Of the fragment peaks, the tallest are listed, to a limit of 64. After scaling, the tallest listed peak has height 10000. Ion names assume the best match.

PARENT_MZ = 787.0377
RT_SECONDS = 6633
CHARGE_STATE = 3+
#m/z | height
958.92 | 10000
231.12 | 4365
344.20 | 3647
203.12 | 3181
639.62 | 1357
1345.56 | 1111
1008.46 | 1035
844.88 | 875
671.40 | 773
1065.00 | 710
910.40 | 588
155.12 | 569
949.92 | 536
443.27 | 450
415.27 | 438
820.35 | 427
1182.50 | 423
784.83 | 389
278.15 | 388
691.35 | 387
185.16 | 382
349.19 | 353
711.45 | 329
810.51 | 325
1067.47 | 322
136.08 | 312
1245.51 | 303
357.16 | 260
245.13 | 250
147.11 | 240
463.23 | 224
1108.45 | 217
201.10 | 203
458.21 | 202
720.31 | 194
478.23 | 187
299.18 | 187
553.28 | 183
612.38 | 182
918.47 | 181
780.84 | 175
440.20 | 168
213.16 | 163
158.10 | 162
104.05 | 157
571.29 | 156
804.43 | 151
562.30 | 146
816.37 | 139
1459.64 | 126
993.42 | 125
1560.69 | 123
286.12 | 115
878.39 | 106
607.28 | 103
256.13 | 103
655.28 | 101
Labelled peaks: 147.11: y1; 278.15: y2; 349.19: y3; 478.23: y4; 607.28: y5; 878.39: y8; 993.42: y9; 1108.45: y10; 1245.51: y11; 1459.64: y13; 1560.69: y14; 780.84: y14²⁺; 816.37: y15²⁺; 844.88: y16²⁺; 910.40: y17²⁺; 958.92: y18²⁺; 1008.46: y19²⁺; 1065.00: y20²⁺; 231.12: b2; 344.20: b3; 443.27: b4; 949.92: y18-H2O²⁺; 203.12: a2; 415.27: a4; 185.16: internal LV-CO; 213.16: internal LV; 245.13: internal ML; 286.12: internal PMG; 357.16: internal PMGA; 458.21: internal PMGAT; 571.29: internal PMGATI; 104.05: imm. M
Sequence: VMLVPMGATITHDDEAAEEAMK - 99%
Calculated monoisotopic mass: 2358.0906 Da | Share of listed intensity explained: 77% | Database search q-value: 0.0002 | Taxon: Heligmosomoides polygyrus | Neutral mass: 2358.091 Da | Termini: one end was not made by the enzyme

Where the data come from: In terms of species, the sample is from Heligmosomoides polygyrus bakeri. Experimental condition: material: excretory-secretory products; time: L4 stage (6 days post infection). Proteolysis: trypsin. Measured on LTQ Orbitrap Elite.